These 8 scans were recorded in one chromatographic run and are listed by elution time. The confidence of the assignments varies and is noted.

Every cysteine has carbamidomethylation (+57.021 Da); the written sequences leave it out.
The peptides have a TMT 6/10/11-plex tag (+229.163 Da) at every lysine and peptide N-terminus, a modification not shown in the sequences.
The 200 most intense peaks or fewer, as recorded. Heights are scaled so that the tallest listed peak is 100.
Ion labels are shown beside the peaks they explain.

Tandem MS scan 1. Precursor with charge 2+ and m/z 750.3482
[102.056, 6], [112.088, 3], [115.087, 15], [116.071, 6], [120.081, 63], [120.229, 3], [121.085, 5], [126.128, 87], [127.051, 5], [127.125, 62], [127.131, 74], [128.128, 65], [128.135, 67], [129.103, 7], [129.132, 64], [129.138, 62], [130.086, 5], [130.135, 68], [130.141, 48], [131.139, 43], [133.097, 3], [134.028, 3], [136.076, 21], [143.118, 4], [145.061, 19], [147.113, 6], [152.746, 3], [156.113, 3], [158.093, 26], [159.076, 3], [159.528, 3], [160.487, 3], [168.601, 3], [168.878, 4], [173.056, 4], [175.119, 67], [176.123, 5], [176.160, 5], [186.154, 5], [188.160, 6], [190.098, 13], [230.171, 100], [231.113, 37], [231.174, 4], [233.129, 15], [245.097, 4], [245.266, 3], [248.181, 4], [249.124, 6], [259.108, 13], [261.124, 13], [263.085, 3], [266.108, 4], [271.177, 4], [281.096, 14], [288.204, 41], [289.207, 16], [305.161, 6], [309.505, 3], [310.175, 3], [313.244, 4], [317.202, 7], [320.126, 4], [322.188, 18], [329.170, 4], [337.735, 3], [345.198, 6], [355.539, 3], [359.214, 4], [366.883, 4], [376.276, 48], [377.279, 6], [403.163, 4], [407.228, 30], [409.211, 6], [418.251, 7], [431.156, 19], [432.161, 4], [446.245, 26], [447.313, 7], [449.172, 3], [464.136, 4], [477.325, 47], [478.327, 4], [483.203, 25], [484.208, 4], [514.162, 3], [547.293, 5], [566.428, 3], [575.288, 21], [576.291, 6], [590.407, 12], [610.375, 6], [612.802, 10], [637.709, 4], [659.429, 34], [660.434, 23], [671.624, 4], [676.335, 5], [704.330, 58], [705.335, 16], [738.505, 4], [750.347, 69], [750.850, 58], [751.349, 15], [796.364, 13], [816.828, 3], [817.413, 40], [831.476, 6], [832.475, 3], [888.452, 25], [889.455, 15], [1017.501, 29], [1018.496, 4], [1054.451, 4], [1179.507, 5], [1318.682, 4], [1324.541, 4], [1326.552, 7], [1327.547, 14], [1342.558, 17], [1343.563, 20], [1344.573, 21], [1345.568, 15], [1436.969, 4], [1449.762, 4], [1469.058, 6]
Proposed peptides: unassigned
Measured neutral mass: 1498.682 Da

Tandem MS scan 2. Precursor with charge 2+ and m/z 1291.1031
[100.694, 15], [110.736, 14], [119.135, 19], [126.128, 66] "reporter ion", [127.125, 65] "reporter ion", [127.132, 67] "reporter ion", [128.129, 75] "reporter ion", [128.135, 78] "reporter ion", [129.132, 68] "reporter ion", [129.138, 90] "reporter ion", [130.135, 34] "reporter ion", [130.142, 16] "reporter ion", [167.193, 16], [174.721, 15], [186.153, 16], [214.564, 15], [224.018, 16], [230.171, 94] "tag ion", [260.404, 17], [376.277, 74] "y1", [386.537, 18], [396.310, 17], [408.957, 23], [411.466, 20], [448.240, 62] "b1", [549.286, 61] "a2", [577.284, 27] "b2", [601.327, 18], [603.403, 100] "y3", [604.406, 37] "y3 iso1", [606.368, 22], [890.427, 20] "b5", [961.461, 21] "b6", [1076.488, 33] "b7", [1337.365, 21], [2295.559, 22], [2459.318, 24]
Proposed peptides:
#1 W[+31.9898]EQGQADYM[+15.9949]GADSFDNIK	40%
#2 something unlisted	60%
Measured neutral mass: 2580.192 Da

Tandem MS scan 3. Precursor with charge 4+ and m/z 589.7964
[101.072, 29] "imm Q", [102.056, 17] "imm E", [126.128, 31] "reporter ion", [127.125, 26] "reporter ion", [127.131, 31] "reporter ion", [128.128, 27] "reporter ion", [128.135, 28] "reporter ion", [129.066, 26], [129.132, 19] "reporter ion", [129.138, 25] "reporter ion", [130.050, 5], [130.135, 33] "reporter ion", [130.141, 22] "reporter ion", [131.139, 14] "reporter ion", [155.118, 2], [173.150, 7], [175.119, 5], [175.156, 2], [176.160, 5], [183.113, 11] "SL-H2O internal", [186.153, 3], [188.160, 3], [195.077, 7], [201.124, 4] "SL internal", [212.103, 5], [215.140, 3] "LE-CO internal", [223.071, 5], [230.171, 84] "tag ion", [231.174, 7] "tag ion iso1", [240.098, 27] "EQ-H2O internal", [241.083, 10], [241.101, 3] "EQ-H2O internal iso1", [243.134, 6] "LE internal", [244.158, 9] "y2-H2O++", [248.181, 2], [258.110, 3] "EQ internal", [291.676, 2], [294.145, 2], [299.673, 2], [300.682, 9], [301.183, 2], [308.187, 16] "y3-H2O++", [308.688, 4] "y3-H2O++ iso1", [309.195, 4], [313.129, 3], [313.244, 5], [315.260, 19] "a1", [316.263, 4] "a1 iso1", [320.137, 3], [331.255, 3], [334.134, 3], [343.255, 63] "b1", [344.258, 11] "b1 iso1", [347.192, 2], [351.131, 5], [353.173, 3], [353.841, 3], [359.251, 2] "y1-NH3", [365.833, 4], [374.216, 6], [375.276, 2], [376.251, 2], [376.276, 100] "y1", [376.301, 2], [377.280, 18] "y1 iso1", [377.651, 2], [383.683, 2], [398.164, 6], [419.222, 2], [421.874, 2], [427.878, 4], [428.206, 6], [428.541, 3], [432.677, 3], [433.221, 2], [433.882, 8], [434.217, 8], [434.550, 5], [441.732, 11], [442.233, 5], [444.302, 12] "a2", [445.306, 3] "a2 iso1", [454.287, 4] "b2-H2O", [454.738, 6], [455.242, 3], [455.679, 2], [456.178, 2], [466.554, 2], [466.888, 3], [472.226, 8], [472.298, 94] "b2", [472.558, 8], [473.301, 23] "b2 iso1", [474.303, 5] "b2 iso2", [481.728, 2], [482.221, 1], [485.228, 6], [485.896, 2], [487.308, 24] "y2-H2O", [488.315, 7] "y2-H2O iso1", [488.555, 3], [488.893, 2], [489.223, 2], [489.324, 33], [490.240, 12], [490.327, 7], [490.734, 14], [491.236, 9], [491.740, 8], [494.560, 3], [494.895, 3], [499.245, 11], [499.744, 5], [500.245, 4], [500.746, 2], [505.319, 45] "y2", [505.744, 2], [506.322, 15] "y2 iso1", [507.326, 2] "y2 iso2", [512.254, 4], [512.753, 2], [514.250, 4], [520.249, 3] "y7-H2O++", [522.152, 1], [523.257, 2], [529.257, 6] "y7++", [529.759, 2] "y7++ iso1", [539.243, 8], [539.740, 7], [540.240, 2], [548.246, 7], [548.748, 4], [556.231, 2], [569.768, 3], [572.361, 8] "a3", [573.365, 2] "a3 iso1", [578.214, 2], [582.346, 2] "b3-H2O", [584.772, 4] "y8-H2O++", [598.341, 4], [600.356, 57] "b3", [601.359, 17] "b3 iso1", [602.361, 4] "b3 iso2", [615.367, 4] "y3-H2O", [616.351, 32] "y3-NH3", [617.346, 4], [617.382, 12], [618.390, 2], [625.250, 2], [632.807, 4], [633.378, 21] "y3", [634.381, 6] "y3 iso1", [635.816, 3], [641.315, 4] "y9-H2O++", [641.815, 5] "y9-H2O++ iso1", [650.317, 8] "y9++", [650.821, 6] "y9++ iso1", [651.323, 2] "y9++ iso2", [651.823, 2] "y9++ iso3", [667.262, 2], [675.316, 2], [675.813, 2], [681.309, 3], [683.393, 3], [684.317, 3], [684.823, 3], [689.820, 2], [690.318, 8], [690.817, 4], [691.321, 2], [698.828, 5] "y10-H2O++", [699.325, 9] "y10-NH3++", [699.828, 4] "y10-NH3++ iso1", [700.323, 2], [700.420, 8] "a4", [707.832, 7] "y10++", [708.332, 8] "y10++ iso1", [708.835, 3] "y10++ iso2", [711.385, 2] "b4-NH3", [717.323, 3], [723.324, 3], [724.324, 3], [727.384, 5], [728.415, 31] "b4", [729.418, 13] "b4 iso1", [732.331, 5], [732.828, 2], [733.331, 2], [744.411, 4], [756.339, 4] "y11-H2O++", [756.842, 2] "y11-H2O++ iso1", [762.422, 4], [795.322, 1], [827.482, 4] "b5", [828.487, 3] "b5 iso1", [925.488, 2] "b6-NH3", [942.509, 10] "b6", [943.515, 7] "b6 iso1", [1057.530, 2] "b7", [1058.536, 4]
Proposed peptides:
#1 LEQQVDDLEGSLEQEK + a calcium ion in place of two protons (+37.947 Da) (site open)	90%
Measured neutral mass: 2355.156 Da

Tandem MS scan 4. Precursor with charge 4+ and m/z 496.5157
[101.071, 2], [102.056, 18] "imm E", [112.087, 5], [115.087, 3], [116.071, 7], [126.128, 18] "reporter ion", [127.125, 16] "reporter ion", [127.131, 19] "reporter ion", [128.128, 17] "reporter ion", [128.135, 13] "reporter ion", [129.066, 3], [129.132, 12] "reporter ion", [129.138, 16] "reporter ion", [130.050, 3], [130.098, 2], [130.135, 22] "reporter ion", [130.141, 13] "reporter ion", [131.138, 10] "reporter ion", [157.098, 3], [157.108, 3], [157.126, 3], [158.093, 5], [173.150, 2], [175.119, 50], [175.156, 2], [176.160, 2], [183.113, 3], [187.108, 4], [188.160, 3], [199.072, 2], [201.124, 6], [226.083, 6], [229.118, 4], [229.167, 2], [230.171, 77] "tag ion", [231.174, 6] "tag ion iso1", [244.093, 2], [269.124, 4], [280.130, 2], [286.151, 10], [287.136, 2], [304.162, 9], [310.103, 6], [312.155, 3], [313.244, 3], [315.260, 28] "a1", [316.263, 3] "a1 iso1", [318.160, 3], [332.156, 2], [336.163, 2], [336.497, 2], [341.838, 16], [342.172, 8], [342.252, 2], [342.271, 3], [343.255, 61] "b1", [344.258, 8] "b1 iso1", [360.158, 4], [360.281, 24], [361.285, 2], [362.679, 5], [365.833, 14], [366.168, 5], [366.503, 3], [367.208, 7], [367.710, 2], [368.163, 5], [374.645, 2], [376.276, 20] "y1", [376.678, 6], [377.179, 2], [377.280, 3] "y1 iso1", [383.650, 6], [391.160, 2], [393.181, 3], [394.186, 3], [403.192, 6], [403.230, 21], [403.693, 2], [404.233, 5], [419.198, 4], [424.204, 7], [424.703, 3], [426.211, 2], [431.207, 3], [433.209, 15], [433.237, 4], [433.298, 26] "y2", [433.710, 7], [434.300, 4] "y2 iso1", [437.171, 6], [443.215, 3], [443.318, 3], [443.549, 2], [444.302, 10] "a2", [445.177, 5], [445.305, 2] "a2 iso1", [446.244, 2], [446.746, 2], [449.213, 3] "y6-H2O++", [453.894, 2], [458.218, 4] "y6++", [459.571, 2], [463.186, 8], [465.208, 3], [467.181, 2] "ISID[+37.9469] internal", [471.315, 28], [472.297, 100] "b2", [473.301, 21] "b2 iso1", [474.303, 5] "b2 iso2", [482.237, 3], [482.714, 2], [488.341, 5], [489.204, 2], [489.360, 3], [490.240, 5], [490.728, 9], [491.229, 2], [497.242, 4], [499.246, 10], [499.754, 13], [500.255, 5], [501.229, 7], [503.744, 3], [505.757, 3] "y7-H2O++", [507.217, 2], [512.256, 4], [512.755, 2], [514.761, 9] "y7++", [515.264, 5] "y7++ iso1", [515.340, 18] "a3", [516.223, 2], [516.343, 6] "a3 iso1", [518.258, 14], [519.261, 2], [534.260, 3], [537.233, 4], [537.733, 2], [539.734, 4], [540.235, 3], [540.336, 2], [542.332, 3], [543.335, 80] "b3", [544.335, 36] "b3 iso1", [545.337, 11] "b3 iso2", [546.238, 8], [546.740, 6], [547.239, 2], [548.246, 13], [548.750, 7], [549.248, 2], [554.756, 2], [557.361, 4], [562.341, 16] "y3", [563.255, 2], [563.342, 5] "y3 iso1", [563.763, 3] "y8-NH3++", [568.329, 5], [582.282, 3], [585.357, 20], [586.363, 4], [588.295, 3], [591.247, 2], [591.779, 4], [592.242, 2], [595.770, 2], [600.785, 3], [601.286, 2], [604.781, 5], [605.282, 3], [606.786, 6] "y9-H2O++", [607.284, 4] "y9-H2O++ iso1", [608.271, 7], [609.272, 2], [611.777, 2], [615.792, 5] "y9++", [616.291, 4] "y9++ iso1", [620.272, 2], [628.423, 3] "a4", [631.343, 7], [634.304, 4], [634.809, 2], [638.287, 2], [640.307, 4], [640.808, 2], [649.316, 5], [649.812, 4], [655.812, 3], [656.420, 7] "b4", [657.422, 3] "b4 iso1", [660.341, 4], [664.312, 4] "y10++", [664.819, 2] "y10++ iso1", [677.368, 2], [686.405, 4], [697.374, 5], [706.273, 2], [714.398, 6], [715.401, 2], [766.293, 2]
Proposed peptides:
#1 IEALPSDISIDEGK with a calcium ion in place of two protons (+37.947 Da) (unlocalised)	90%
Taxon: Mus musculus; Measured neutral mass: 1982.034 Da

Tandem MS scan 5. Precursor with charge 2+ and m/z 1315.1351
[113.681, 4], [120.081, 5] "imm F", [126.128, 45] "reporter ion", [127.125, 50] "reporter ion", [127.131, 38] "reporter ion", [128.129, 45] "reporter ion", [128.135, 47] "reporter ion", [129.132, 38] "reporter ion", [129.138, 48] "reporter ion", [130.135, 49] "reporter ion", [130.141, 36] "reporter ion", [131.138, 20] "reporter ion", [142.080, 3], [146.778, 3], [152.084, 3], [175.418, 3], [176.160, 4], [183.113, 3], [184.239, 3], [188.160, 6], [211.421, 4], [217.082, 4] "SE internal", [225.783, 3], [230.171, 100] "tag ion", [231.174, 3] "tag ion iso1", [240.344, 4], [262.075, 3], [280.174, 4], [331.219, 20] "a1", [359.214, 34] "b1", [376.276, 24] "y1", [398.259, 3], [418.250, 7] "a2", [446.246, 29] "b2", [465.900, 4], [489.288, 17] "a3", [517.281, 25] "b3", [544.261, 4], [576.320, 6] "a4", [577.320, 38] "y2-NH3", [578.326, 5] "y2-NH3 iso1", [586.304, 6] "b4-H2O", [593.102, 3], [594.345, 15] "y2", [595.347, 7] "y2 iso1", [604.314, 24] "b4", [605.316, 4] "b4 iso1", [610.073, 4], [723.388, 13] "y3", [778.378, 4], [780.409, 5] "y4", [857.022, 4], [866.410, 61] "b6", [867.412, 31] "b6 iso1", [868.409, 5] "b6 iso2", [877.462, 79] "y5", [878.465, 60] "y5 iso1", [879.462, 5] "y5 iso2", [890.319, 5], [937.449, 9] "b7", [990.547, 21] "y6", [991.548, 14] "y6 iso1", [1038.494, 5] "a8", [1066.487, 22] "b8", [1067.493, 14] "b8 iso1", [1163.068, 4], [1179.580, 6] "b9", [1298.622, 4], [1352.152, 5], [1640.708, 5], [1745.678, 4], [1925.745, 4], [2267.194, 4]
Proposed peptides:
#1 ESASFDAEISEEDIPGEW[+31.9898]K	90%
PTMs: dioxidation on W18; Elemental formula: C109[13C]8H175N23[15N]2O43; Cleavages seen: 14 of 18; Taxon: Mus musculus; Measured neutral mass: 2628.256 Da; Order not shown by the fragments: F5-D6, S10-D13

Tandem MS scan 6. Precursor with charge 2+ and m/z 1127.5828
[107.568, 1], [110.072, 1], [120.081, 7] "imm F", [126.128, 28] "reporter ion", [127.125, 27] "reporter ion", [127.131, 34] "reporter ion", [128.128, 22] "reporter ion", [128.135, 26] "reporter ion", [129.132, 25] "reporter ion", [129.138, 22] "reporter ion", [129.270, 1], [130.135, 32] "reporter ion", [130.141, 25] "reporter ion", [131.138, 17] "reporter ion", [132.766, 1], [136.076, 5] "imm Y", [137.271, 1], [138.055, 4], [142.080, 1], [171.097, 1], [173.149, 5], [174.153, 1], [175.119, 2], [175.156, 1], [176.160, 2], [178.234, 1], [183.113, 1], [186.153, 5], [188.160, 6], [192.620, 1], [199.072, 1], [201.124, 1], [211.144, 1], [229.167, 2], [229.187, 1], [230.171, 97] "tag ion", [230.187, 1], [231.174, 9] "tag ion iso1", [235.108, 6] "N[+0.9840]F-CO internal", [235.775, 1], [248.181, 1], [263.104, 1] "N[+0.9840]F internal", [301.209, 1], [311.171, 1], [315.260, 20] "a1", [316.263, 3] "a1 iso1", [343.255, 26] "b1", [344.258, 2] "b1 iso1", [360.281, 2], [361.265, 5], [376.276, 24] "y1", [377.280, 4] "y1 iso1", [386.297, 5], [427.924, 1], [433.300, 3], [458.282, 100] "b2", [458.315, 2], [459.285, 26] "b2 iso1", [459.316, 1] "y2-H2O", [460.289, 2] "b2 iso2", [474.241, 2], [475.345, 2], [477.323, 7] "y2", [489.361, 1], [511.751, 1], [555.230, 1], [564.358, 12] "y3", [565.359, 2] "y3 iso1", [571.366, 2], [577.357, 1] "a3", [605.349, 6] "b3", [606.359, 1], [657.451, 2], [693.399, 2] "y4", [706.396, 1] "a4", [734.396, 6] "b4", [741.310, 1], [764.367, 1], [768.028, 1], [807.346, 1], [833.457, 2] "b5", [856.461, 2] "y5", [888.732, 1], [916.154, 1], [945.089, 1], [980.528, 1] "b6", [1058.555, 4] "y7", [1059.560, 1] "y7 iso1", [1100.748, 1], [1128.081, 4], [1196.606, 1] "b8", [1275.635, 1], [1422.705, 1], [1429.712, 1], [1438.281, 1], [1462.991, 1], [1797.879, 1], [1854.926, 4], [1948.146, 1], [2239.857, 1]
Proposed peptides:
#1 IN[+0.9840]FEVFTDTTYESTK	99%
PTMs: deamidation on N2; Elemental formula: C97[13C]8H158N18[15N]2O34; Cleavages seen: 12 of 14; Taxon: Mus musculus; Measured neutral mass: 2253.151 Da; Order not shown by the fragments: T7-D8

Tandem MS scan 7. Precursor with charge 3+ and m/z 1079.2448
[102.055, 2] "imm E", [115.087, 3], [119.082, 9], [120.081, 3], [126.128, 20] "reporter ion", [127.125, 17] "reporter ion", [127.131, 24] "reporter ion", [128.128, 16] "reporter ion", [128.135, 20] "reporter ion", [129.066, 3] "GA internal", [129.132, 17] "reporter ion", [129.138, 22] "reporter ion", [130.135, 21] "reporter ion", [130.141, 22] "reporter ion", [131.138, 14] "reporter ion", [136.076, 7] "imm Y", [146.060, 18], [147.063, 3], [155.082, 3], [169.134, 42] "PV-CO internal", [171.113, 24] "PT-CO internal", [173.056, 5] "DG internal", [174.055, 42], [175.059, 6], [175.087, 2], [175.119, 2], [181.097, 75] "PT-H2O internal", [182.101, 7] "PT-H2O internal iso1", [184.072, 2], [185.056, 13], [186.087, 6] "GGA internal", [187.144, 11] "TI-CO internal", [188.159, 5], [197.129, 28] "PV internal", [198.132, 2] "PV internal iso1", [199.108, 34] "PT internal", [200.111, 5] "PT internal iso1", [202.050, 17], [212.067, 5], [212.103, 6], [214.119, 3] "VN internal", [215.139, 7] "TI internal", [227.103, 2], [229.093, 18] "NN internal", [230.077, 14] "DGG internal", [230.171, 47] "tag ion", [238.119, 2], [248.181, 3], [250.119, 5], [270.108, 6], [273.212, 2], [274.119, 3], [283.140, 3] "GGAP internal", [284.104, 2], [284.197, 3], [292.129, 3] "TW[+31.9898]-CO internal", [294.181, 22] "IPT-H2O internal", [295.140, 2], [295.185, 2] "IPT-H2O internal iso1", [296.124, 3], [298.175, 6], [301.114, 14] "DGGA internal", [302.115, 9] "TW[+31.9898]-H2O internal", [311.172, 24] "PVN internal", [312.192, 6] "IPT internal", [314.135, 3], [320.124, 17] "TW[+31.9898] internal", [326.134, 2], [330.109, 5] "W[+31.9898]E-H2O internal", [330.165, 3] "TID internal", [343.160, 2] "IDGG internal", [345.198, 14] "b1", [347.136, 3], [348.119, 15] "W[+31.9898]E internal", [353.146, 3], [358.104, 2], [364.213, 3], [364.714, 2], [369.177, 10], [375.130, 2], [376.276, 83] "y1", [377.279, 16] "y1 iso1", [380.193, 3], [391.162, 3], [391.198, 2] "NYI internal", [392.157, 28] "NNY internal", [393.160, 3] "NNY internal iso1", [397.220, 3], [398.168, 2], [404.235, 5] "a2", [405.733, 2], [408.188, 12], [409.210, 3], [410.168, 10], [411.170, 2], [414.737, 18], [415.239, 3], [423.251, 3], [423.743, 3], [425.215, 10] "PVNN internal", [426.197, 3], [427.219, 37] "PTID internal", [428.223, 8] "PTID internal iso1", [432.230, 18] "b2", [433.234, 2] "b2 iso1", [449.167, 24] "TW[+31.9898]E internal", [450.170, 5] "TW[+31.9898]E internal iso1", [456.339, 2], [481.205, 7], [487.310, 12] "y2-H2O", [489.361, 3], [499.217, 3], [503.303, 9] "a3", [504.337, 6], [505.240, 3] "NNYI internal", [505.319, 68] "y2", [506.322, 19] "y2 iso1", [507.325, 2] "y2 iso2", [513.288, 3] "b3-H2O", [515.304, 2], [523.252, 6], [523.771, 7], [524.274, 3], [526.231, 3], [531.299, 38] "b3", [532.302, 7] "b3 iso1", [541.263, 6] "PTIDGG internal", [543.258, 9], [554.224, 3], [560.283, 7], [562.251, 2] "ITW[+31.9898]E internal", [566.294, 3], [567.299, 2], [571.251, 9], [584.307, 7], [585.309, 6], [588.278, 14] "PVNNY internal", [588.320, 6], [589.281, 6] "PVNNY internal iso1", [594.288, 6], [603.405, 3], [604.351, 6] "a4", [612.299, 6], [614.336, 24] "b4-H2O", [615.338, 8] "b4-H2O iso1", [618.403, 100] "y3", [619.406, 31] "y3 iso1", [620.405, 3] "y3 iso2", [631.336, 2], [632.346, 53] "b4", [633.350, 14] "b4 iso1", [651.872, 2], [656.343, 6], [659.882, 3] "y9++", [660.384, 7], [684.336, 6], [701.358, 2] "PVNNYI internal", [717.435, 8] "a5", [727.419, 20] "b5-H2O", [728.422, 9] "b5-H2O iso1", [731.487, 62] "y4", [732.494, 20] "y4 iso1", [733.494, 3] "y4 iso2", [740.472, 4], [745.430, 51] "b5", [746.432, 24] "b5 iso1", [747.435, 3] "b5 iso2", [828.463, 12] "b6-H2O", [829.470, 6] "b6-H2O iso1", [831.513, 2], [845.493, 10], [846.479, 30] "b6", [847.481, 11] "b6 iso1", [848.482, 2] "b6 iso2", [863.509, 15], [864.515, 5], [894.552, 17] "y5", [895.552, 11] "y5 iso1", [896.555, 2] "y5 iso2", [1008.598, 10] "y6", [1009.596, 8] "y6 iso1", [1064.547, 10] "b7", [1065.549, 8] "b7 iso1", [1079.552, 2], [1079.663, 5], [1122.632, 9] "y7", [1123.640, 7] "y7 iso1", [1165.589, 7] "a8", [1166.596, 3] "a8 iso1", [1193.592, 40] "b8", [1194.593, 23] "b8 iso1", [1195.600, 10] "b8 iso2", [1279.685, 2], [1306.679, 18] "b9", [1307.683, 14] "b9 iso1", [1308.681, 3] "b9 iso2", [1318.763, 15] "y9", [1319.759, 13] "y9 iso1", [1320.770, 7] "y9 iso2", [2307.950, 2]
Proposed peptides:
#1 DSVTITW[+31.9898]EIPTIDGGAPVNNYIIEK	90%
PTMs: dioxidation on W7; Elemental formula: C140[13C]8H233N31[15N]2O47; Cleavages seen: 17 of 24; Taxon: Mus musculus; Measured neutral mass: 3234.713 Da; Order not shown by the fragments: P10-A16, P17-V18

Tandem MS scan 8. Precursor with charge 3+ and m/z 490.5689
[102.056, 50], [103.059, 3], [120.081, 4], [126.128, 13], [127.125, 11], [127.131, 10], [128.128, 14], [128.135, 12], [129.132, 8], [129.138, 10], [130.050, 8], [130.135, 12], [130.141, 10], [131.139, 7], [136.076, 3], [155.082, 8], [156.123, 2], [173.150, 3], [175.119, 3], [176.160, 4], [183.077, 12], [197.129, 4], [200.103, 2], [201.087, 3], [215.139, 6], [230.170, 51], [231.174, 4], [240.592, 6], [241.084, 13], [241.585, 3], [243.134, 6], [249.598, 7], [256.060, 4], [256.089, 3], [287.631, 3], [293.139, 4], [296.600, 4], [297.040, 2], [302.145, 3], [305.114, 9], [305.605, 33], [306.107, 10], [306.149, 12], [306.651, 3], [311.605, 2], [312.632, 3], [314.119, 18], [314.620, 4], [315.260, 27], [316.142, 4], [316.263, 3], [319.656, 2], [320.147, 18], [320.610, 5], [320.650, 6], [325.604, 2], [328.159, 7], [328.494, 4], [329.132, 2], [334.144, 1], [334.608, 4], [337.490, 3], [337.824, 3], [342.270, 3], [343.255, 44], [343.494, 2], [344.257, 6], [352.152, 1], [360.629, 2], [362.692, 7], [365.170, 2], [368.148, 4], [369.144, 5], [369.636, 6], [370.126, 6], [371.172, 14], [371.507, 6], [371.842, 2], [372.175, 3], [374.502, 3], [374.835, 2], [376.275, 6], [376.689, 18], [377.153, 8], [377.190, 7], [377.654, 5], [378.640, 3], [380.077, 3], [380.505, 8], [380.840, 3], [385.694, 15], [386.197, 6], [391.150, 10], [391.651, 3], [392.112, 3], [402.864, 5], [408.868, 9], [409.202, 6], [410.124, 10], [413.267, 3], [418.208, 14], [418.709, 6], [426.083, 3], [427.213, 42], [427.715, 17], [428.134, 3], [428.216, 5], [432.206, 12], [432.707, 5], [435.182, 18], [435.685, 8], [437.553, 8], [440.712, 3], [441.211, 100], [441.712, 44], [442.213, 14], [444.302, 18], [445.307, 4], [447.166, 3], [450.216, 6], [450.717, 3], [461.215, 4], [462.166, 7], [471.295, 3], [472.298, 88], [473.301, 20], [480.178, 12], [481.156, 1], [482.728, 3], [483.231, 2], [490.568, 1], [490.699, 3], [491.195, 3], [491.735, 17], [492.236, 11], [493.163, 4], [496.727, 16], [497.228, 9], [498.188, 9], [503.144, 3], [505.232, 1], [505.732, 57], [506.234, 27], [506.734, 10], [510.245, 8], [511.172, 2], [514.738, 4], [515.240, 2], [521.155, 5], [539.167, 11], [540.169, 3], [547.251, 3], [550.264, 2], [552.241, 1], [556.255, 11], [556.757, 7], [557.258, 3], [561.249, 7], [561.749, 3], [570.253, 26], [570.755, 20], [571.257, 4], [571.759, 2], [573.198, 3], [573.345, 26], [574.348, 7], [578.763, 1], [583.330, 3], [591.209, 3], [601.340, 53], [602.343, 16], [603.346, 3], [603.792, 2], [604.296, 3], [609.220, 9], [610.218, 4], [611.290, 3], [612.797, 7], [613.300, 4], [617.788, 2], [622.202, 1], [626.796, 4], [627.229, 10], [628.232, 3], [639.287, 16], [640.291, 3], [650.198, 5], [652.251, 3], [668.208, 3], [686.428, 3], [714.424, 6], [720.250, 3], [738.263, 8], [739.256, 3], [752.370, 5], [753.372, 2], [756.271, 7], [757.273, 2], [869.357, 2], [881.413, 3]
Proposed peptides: not identified
Measured neutral mass: 1468.685 Da

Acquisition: The sample was prepared from Mus musculus. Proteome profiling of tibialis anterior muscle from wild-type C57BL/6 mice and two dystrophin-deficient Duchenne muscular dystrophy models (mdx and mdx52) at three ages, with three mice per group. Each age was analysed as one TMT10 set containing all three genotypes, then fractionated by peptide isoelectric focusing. The sample: strain: C57BL/6 background; material: tibialis anterior muscle; health: mixed: healthy and Duchenne muscular dystrophy models; time: 80 weeks of age; multiplexed genotypes: wild type, mdx, mdx52 (3 mice each); fraction: IEF fraction 03. The sample was digested using trypsin. Spectra were recorded on Q Exactive using HCD fragmentation.